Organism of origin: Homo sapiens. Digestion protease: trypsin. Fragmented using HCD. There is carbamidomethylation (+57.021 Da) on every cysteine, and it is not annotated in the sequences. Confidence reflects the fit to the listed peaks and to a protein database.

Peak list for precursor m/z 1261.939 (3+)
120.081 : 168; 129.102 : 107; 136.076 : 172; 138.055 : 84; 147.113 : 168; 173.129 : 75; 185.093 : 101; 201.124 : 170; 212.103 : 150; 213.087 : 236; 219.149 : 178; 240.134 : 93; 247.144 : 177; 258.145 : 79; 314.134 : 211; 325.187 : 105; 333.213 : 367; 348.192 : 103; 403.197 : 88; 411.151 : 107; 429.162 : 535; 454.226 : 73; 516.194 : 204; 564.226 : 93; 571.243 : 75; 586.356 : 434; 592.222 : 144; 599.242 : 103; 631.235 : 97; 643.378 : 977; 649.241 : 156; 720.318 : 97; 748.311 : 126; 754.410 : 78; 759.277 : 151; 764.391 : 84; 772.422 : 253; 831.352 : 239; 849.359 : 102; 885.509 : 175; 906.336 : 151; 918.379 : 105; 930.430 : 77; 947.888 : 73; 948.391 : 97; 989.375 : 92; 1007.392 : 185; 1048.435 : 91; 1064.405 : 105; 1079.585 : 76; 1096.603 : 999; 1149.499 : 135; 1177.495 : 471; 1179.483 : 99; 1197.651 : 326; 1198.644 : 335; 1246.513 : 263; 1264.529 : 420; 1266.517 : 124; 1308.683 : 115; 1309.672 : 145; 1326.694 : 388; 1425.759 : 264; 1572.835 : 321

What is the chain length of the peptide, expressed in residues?
The peptide has 36 residues.

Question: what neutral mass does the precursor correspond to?
3782.795 Da, the result of (m/z minus 1.00728) times 3.

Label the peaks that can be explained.
- 120.081: immonium F
- 129.102: y(1)-H2O
- 136.076: immonium Y
- 147.113: y(1)
- 173.129: int. LS-CO
- 185.093: int. SP
- 201.124: int. LS
- 212.103: int. PN
- 213.087: int. PD
- 219.149: int. VF-CO
- 240.134: int. GLS-H2O
- 247.144: int. VF
- 258.145: int. GLS
- 314.134: int. PDT
- 325.187: int. PNL
- 333.213: y(3)
- 348.192: int. TVF
- 429.162: int. PDTD
- 586.356: y(6)
- 592.222: int. PDTDY
- 599.242: b(6)
- 643.378: y(7)
- 754.410: y(8)-H2O
- 759.277: b(7)
- 772.422: y(8)
- 885.509: y(9)
- 906.336: b(8)
- 947.888: b(18)-H2O^2
- 948.391: b(18)-H2O^2+i
- 989.375: b(9)-H2O
- 1007.392: b(9)
- 1064.405: b(10)
- 1079.585: y(11)-NH3
- 1096.603: y(11)
- 1149.499: a(11)
- 1177.495: b(11)
- 1197.651: y(12)
- 1198.644: y(12)+i
- 1246.513: b(12)-H2O
- 1264.529: b(12)
- 1308.683: y(13)-H2O
- 1309.672: y(13)-NH3
- 1326.694: y(13)
- 1425.759: y(14)
- 1572.835: y(15)

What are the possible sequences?
GSETSHCFTGLSPDTDYGVTVFVQ(deam)TPNLEGPGVSVK
Match probability: 0.98

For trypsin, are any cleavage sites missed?
No.

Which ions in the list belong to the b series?
b6, b7, b8, b9, b10, b11 and b12.

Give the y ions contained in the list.
y1, y3, y6, y7, y8, y9, y11, y12, y13, y14 and y15.

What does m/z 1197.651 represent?
mz=1197.651; ion=y(12); description=the last 12 residues (TPNLEGPGVSVK), charge 1+